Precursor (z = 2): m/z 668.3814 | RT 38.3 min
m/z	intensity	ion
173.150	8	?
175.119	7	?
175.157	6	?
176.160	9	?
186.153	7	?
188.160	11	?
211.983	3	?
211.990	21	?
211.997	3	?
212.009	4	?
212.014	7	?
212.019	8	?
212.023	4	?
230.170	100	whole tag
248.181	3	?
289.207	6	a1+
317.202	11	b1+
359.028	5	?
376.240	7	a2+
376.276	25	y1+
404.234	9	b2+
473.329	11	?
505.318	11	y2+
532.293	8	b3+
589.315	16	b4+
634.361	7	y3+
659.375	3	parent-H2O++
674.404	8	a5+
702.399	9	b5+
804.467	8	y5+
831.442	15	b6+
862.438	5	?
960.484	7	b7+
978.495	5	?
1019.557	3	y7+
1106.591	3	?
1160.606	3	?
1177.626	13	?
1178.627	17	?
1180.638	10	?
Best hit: [+229.1629]-SSQGLEEK[+229.1629]
Estimated confidence: almost certain, 99%
Lower-ranked matches: none
Modified residues: a TMT 6/10/11-plex tag on the N-terminus and a TMT 6/10/11-plex tag on K8; Formula: C51[13C]8H100N12[15N]2O20; Calculated monoisotopic mass: 1334.7447 Da; Precursor mass error: +2.6 ppm; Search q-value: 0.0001; Protein: MKIAA0670 protein (Acin1, Q80TU6); Residues whose order the peaks leave open: none

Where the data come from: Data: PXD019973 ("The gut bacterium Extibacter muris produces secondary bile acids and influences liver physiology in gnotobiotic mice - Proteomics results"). Source species: Mus musculus. Sample conditions: material: liver. Digest: trypsin. Instrument for these spectra: Q Exactive HF.